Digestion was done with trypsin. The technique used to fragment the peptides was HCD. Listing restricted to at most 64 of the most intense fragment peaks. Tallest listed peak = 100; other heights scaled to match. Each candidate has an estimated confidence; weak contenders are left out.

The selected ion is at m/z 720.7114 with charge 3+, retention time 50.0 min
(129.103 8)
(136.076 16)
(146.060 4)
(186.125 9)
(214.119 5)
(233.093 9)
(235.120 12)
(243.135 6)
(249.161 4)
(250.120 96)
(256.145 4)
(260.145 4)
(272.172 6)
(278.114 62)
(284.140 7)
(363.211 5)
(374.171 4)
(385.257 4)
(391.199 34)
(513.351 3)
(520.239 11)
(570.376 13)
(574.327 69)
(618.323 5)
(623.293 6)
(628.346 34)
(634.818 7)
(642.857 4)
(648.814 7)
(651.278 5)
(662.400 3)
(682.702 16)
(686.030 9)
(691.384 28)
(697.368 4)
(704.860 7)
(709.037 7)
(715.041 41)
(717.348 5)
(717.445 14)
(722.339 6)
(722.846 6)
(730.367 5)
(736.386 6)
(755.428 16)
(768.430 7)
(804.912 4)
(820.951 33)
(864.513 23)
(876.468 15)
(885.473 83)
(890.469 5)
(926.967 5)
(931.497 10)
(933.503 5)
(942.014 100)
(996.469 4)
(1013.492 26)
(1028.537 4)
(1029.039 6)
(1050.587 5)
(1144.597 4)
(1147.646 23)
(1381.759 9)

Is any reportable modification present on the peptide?
Nope.

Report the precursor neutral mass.
In daltons, 2159.112, from (m/z − 1.00728) × 3.

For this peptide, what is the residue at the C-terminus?
Arginine (R).

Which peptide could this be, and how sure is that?
NYIEMKPHPWFFGKIPR - confident, 99%

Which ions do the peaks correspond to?
272.172 → y2 +PR
385.257 → y3 +I
513.351 → y4 +K
570.376 → y5 +G
717.445 → y6 +F
864.513 → y7 +F
1050.587 → y8 +W
1147.646 → y9 +P
574.327 → y9²⁺
642.857 → y10²⁺ +H
1381.759 → y11 +P
691.384 → y11²⁺
755.428 → y12²⁺ +K
820.951 → y13²⁺ +M
885.473 → y14²⁺ +E
942.014 → y15²⁺ +I
628.346 → y15³⁺
682.702 → y16³⁺ +Y
278.114 → b2 +NY
391.199 → b3 +I
520.239 → b4 +E
651.278 → b5 +M
1013.492 → b8 +KPH
648.814 → b10²⁺ +PW
876.468 → y14-H2O²⁺
933.503 → y15-NH3²⁺
374.171 → b3-NH3
996.469 → b8-NH3
250.120 → a2
623.293 → a5
715.041 → precursor-NH3³⁺
186.125 → GK internal
235.120 → PH internal
243.135 → IE internal
256.145 → PW-CO internal
260.145 → MK internal
284.140 → PW internal
136.076 → imm Y